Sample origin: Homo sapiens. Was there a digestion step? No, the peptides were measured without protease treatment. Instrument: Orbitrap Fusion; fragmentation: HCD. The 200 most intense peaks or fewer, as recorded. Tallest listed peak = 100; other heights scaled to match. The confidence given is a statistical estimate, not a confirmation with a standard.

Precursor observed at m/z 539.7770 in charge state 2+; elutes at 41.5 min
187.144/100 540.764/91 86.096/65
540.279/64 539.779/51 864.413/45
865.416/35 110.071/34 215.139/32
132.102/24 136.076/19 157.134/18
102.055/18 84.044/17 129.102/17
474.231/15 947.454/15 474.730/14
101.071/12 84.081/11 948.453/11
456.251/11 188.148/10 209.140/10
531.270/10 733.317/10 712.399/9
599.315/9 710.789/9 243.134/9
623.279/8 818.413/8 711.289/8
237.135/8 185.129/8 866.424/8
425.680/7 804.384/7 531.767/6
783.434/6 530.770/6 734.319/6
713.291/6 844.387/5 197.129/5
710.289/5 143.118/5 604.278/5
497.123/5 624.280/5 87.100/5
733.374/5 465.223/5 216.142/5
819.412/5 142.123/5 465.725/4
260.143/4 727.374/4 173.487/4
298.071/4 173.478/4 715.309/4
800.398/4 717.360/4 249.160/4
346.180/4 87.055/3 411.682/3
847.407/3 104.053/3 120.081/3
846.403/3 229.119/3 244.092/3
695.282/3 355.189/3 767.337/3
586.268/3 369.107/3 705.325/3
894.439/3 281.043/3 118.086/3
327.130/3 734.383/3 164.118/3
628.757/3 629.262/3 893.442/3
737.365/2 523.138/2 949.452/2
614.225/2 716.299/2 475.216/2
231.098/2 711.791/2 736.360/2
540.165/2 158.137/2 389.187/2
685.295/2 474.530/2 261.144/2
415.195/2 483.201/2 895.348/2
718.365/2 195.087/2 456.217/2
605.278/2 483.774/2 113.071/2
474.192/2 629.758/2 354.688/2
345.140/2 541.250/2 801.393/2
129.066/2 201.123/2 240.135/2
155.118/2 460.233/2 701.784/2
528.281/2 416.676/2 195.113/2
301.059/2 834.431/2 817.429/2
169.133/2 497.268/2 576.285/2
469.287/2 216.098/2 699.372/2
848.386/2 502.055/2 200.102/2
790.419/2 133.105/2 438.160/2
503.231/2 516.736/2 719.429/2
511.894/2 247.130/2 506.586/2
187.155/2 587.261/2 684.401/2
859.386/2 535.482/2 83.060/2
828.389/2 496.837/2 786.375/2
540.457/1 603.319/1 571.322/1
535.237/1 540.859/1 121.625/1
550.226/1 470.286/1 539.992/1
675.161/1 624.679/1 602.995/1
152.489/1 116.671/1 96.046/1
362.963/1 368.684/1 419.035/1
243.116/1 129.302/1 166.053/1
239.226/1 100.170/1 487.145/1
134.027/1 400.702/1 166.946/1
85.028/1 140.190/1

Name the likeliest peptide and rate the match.
1. TIMKENTEL, probability 98%

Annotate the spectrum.
84.044 imm(E-H2O), 84.081 imm(K-NH3), 86.096 imm(L/I), 87.055 imm(N), 87.100 imm(L/I) isotope, 102.055 imm(E), 104.053 imm(M), 132.102 y1, 133.105 y1 isotope, 187.144 a2, 188.148 a2 isotope, 197.129 b2-H2O, 215.139 b2, 216.098 int(NT), 216.142 b2 isotope, 231.098 int(TE), 243.134 y2-H2O, 244.092 int(EN), 260.143 int(MK), 327.130 int(ENT-H2O), 345.140 int(ENT), 346.180 b3, 389.187 int(MKE), 400.702 b7-H2O^2+, 465.223 b8-H2O^2+, 465.725 b8-H2O^2+ isotope, 474.231 b8^2+, 474.730 b8^2+ isotope, 503.231 int(MKEN), 530.770 parent-H2O^2+, 531.270 parent-NH3^2+, 531.767 parent-NH3^2+ isotope, 539.779 parent^2+, 540.279 parent^2+ isotope, 587.261 y5-H2O, 603.319 b5, 717.360 b6, 718.365 b6 isotope, 733.374 y6, 734.383 y6 isotope, 790.419 a7, 800.398 b7-H2O, 818.413 b7, 819.412 b7 isotope, 846.403 y7-H2O, 847.407 y7-H2O isotope, 864.413 y7, 865.416 y7 isotope, 866.424 y7 2nd isotope, 947.454 b8, 948.453 b8 isotope, 949.452 b8 2nd isotope

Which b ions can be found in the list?
b2, b3, b5, b6, b7 and b8.

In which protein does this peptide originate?
Transport and Golgi organization protein 1 homolog (MIA3, Q5JRA6), residues 1222 to 1230.